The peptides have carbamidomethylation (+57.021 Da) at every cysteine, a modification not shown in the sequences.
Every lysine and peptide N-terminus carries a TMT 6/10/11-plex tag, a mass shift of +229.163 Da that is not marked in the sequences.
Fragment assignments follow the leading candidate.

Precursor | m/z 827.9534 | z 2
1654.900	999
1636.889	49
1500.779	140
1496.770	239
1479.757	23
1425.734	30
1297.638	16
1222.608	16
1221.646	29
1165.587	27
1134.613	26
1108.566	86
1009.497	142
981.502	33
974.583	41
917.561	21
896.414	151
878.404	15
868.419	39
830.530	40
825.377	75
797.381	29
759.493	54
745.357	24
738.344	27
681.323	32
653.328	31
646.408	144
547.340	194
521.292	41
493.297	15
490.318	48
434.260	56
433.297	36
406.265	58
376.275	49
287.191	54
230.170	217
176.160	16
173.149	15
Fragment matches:
y1 +K 376.275
y2 +G 433.297
y3 +G 490.318
y4 +G 547.340
y5 +V 646.408
y6 +I 759.493
y7 +A 830.530
y8 +S 917.561
y9 +G 974.583
y10 +C 1134.613
y11 +S 1221.646
b1 +G 287.191
b2 +F 434.260
b3 +S 521.292
b4 +C 681.323
b5 +G 738.344
b6 +S 825.377
b7 +A 896.414
b8 +I 1009.497
b9 +V 1108.566
b10 +G 1165.587
b11 +G 1222.608
b7-H2O 878.404
a2 406.265
a3 493.297
a4 653.328
a6 797.381
a7 868.419
a8 981.502
prec 1654.900
cleaved tag 230.170
Plausible peptides:
#1 GFSCGSAIVGGGK	very strong
Molecular formula: C66[13C]8H121N17[15N]2O21S
Mass error: +0.5 ppm
Explained intensity: 84%
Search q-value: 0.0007
Source protein: Keratin, type II cytoskeletal 4 (KRT4, P19013)
Location: 14-26
Measured neutral mass: 1653.892 Da

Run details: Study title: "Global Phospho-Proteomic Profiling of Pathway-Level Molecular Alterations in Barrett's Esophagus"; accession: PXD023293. The analysed material came from Homo sapiens. Conditions of this sample: material: esophageal biopsy; multiplexed: Barrett's esophagus, paired adjacent normal and non-Barrett's control biopsies. Enzyme used for proteolysis: trypsin. Analysis was carried out on Q Exactive HF-X. Processing: isotope clusters collapsed and converted to charge 1; other peaks left as measured.